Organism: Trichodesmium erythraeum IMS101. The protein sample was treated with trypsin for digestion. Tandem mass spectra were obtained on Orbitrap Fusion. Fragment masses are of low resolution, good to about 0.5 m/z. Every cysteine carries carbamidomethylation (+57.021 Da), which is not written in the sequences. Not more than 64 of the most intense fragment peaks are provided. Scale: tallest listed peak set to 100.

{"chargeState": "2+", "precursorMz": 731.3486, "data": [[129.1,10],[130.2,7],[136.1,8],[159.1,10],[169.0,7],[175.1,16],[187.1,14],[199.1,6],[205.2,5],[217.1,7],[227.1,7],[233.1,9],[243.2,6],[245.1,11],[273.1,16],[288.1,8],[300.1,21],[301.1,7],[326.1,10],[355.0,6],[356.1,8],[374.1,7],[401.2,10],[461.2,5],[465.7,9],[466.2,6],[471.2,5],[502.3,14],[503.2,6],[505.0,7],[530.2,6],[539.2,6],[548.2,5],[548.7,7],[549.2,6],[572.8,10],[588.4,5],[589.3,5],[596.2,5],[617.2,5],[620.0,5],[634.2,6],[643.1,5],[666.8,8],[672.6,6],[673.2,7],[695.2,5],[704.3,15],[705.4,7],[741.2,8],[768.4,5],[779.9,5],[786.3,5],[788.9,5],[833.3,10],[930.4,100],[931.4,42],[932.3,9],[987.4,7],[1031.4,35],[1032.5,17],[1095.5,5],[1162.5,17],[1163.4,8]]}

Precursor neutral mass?
1460.683 Da, found by subtracting 1.00728 from the m/z and multiplying the difference by 2.

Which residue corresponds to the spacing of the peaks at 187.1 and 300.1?
Between the peaks lies a gap of 113.0, matching leucine or isoleucine (L/I), for which the residue mass is 113.1.

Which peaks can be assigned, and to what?
159.1 a2, 169.0 b2-H2O, 175.1 y1, 187.1 b2, 273.1 y2-NH3, 300.1 b3, 465.7 y8++, 502.3 y4, 572.8 y10-H2O++, 617.2 y5, 704.3 y6, 705.4 y6 iso1, 833.3 y7, 930.4 y8, 931.4 y8 iso1, 1031.4 y9, 1032.5 y9 iso1, 1162.5 y10, 1163.4 y10 iso1

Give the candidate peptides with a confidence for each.
GELMTPESDLVDR [near certain, 99%]

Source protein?
Cytochrome c oxidase subunit 1 (Tery_0277, Q119R5), residues 61 to 73.

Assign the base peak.
m/z 930.4 is identified as y8, representing the last 8 residues (PESDLVDR), charge 1+.

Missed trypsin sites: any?
No missed sites.